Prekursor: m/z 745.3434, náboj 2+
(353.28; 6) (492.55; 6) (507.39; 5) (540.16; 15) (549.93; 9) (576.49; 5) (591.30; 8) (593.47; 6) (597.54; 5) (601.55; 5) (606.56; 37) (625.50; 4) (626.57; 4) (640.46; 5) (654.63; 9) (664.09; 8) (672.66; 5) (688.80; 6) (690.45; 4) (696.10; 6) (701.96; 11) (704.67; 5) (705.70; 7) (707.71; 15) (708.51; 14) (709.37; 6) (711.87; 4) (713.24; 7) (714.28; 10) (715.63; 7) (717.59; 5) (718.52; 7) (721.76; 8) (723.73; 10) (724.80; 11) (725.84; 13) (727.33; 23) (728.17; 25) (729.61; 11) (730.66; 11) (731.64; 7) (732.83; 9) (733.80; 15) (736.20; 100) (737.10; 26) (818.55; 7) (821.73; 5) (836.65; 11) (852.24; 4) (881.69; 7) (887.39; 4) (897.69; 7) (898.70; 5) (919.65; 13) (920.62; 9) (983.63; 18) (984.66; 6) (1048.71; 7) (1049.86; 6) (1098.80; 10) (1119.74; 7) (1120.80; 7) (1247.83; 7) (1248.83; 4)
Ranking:
#1 YDLDFKDQSSSGK	confident
Modified residues: none; Monoisotopic mass: 1488.6733 Da; Error: -0.7 ppm; Bond coverage: 6 of 12; Precursor neutral mass: 1488.672 Da; Residues whose order the peaks leave open: Y1-D2, Q8-K13
Peak annotations: 492.55 -> y9++, 507.39 -> b4, 549.93 -> y10++, 576.49 -> y6-NH3, 593.47 -> y6, 606.56 -> y11++, 626.57 -> a5, 654.63 -> b5, 690.45 -> y7-H2O, 708.51 -> y7, 709.37 -> y7 isotope, 736.20 -> parent-H2O++, 818.55 -> y8-H2O, 836.65 -> y8, 897.69 -> b7, 898.70 -> b7 isotope, 983.63 -> y9, 984.66 -> y9 isotope, 1098.80 -> y10

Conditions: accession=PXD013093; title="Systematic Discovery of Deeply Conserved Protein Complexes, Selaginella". The sample analysed here came from Selaginella moellendorffii. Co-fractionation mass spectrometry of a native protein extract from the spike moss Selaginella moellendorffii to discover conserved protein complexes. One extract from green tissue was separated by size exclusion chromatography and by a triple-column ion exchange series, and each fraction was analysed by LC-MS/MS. Recorded for this sample: run type: fraction series; material: green tissue; extract: native protein extract, size exclusion chromatography; fraction: SEC fraction 23. Digestion of the proteins employed trypsin. Instrument = Orbitrap Fusion Lumos. Fragment m/z values are accurate only to about 0.5.